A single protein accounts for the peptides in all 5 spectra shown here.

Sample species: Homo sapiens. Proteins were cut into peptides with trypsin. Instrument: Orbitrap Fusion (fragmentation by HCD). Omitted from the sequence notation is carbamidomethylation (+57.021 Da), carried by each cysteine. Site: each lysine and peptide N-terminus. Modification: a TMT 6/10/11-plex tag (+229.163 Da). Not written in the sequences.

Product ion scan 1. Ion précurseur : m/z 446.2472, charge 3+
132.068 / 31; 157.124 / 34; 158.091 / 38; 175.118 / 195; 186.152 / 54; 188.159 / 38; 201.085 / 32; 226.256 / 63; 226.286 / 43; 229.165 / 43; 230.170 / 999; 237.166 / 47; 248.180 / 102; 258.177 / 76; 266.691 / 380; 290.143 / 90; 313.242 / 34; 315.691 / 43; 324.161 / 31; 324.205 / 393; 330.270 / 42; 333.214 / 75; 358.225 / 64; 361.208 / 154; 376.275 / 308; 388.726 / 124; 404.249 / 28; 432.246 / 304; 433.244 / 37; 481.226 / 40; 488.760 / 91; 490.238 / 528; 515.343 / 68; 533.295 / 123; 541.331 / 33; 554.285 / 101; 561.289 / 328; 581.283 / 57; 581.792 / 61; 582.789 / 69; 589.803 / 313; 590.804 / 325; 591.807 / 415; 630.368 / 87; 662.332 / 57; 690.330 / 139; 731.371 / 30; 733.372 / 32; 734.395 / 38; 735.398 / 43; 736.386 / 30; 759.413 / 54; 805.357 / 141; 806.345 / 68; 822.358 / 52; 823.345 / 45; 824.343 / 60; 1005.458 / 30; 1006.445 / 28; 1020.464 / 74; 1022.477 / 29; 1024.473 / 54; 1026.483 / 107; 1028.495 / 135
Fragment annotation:
y1	376.275
y2++	266.691
y3++	324.205
y4++	388.726
y6++	488.760
b1	361.208
b2	432.246
b3	561.289
b4	690.330
b5	805.357
y2-NH3++	258.177
y3-NH3++	315.691
y4-NH3	759.413
a1	333.214
a2	404.249
a3	533.295
a4	662.332
tag ion	230.170
Likeliest peptide: MAEEDRK, probability 0.99

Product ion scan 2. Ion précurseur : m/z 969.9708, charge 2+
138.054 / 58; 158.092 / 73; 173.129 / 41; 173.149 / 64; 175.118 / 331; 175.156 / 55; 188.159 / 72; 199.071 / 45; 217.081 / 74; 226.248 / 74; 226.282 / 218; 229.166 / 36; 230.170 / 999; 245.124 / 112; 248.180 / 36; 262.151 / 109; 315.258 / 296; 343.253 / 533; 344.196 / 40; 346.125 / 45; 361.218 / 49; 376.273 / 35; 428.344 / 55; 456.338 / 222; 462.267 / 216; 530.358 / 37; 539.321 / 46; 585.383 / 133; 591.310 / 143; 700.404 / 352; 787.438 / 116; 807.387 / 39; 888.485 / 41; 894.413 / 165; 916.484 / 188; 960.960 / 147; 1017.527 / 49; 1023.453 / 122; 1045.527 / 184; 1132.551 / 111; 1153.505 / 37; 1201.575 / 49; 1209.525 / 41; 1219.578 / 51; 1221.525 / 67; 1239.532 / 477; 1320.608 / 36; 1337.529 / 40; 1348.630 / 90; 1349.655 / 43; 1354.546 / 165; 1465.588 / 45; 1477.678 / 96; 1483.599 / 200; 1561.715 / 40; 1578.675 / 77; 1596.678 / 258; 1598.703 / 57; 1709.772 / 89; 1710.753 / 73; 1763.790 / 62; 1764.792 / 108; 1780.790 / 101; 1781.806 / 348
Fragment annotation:
y1	175.118
y2	262.151
y3	361.218
y4	462.267
y5	591.310
y7	807.387
y8	894.413
y9	1023.453
y11	1239.532
y12	1354.546
y13	1483.599
y14	1596.678
b1	343.253
b2	456.338
b3	585.383
b4	700.404
b5	787.438
b6	916.484
b7	1045.527
b8	1132.551
b9	1219.578
b10	1348.630
b11	1477.678
b14	1764.792
y1-NH3	158.092
y2-NH3	245.124
y3-NH3	344.196
y11-H2O	1221.525
y12-NH3	1337.529
y13-H2O	1465.588
y14-H2O	1578.675
b9-H2O	1201.575
a1	315.258
a2	428.344
a6	888.485
a7	1017.527
precursor-H2O++	960.960
internal-SE-H2O	199.071
internal-SE	217.081
internal-SEE	346.125
tag ion	230.170
Likeliest peptide: LLEDSEESSEETVSR, probability 0.99

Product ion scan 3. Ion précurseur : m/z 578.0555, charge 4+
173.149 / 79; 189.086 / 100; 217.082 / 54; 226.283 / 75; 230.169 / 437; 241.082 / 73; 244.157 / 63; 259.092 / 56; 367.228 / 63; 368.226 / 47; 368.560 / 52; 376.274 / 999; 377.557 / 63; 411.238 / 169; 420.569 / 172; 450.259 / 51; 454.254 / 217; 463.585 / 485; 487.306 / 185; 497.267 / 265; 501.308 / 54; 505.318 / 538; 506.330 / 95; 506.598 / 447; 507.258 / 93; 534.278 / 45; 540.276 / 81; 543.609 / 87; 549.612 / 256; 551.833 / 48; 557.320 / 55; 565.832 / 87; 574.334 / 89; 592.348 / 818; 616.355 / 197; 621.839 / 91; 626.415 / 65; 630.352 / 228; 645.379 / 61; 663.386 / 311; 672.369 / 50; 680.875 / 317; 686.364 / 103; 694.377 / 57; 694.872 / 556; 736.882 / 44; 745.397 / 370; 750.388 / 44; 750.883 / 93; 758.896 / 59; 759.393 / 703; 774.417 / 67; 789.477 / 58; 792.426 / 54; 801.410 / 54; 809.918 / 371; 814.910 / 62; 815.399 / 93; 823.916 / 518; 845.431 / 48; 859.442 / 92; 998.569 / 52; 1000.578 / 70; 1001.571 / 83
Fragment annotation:
y1	376.274
y2	505.318
y3	592.348
y4	663.386
y5	792.426
b4++	501.308
b5++	565.832
b5+++	377.557
b6++	630.352
b6+++	420.569
b7++	694.872
b7+++	463.585
b8++	759.393
b8+++	506.598
b9++	823.916
b9+++	549.612
y2-H2O	487.306
y2-H2O++	244.157
y3-H2O	574.334
y4-H2O	645.379
y5-H2O	774.417
b5-NH3++	557.320
b6-NH3++	621.839
b7-NH3++	686.364
b8-H2O++	750.388
b8-NH3++	750.883
b9-H2O++	814.910
b9-NH3++	815.399
internal-SE-CO	189.086
internal-SE	217.082
internal-EE-H2O	241.082
internal-EE	259.092
tag ion	230.169
Likeliest peptide: KREEEEEEEASEK, probability 0.99

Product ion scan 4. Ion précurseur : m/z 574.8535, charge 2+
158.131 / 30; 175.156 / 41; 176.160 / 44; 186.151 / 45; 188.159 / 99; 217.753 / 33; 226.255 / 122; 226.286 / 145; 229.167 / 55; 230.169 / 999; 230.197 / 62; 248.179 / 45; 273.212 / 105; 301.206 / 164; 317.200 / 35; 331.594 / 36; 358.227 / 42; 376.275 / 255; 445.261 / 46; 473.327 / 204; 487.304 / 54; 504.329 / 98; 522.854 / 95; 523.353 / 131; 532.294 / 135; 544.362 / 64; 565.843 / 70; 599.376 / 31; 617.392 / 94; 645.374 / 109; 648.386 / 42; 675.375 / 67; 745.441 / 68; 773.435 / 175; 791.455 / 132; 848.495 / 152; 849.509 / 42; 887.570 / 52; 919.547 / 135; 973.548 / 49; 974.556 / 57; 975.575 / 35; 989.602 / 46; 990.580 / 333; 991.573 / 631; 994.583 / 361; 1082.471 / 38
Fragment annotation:
y1	376.275
y2	504.329
y6	848.495
b1	301.206
b2	358.227
b3	445.261
b4	532.294
b5	645.374
b6	773.435
y2-NH3	487.304
a1	273.212
a6	745.441
precursor-H2O++	565.843
tag ion	230.169
Likeliest peptide: AGSSLQK, probability 0.99

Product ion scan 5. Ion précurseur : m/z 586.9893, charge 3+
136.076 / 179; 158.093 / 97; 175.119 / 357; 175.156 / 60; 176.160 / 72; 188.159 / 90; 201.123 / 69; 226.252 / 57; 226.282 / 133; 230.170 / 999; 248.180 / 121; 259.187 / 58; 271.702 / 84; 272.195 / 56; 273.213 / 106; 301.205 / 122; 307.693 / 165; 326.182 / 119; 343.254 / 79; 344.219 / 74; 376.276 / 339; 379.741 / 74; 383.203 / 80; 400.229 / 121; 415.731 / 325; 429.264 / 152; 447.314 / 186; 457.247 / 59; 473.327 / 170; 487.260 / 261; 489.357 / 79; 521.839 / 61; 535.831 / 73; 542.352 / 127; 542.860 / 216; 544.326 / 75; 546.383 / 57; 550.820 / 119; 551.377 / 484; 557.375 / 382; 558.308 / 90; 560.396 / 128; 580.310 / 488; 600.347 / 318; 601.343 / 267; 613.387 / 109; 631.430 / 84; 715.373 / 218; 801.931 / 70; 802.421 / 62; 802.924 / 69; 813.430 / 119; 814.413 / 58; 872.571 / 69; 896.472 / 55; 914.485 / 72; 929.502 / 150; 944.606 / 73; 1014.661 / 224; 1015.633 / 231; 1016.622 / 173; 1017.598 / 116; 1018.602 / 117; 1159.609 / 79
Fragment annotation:
y1	175.119
y4	400.229
y5	487.260
y6	600.347
y7	715.373
y9	929.502
b1	343.254
b3++	307.693
b5++	415.731
b8	1159.609
b8++	580.310
y1-NH3	158.093
y3-NH3	326.182
y4-NH3	383.203
b5-NH3	813.430
b6-NH3	914.485
b6-H2O++	457.247
tag ion	230.170
Likeliest peptide: LRDTDTLDLSGPAR, probability 0.99

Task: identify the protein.
Pre-mRNA-splicing factor ATP-dependent RNA helicase DHX16 (DHX16, O60231).

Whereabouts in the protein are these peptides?
LRDTDTLDLSGPAR (47-60), LLEDSEESSEETVSR (99-113), AGSSLQK (114-120), KREEEEEEEASEK (131-143), MAEEDRK (214-220).

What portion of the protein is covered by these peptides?
The peptides cover 56 of the 1041 residues, i.e. 5%.